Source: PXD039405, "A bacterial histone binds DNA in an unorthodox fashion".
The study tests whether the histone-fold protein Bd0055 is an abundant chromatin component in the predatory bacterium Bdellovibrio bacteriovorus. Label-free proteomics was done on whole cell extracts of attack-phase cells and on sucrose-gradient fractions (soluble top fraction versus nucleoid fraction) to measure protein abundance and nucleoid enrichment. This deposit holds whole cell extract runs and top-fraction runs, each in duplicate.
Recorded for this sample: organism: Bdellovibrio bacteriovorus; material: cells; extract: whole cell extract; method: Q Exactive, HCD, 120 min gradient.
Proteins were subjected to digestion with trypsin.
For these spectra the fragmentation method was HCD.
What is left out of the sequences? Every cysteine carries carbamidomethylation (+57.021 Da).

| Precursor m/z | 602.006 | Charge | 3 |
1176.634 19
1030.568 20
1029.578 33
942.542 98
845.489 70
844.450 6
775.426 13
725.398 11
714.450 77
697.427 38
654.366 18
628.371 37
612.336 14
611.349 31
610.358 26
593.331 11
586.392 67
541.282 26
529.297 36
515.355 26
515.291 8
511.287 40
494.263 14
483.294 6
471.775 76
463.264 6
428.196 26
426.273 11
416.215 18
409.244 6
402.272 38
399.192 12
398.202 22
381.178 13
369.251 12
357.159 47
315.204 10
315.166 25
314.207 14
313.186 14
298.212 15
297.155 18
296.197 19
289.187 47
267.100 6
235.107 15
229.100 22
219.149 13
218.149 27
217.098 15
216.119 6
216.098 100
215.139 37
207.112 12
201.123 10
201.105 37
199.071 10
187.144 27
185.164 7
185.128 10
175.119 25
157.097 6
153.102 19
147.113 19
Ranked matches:
* TNVTLVFSPMQALLAAK | confident
Chemical formula: C82H138N20O23S
Theoretical neutral mass: 1802.9964 Da
Matched intensity: 85%
Bond coverage: 15 of 16
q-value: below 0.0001
Taxon: Bdellovibrio bacteriovorus
Measured neutral mass: 1802.996 Da
Order not fixed by the main ion series: T1-N2
Identified fragments: 147.113 is y1; 185.128 is int. AL; 187.144 is int. TL-CO; 199.071 is b2-NH3; 201.105 is int. PM-CO; 201.123 is y2-NH3; 207.112 is int. FS-CO; 215.139 is int. TL; 216.098 is b2; 217.098 is int. FS-H2O; 218.149 is y2; 229.100 is int. PM; 235.107 is int. FS; 289.187 is y3; 296.197 is int. VTL-H2O; 297.155 is b3-H2O; 298.212 is int. ALL; 313.186 is int. QAL; 314.207 is int. VTL; 315.166 is b3; 357.159 is int. PMQ; 369.251 is int. ALLA; 398.202 is b4-H2O; 402.272 is y4; 416.215 is b4; 426.273 is int. QALL; 428.196 is int. PMQA; 463.264 is y9-NH3 2+; 471.775 is y9 2+; 511.287 is b5-H2O; 515.291 is y10 2+; 515.355 is y5; 529.297 is b5; 541.282 is int. PMQAL; 586.392 is y6; 610.358 is b6-H2O; 628.371 is b6; 654.366 is int. PMQALL; 697.427 is y7-NH3; 714.450 is y7; 844.450 is b8-H2O; 845.489 is y8; 942.542 is y9; 1029.578 is y10; 1176.634 is y11